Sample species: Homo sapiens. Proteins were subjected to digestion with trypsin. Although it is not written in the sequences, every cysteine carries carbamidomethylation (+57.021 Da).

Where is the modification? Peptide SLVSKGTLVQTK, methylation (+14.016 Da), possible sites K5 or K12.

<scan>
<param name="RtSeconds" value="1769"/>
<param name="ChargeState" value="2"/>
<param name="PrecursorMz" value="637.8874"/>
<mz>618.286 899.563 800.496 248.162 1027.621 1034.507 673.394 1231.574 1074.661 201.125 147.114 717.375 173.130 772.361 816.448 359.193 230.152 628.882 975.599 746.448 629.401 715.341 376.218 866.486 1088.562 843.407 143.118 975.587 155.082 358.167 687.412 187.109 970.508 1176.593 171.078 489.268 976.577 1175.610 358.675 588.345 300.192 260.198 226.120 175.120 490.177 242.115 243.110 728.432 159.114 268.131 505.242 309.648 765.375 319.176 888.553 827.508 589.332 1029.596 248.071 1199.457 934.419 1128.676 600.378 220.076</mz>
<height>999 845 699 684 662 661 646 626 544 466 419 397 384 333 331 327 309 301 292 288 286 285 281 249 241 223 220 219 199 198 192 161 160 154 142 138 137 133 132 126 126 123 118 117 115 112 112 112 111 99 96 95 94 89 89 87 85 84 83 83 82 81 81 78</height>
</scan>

The modified site is K5, giving SLVSK(me)GTLVQTK. The site that agrees with y2 at 248.162, b8 at 800.496 and b9 at 899.563 is K5 and not K12.

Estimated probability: 0.90
Fragment assignments:
147.114: y1
159.114: internal VS-28
173.130: a2
187.109: internal VS
201.125: b2
230.152: y2-18
248.162: y2
300.192: b3
359.193: y3-17
376.218: y3
628.882: precursor-18^2
687.412: b7
728.432: y7-18
746.448: y7
800.496: b8
888.553: y8
899.563: b9
975.587: y9
1027.621: b10
1074.661: y10
1128.676: b11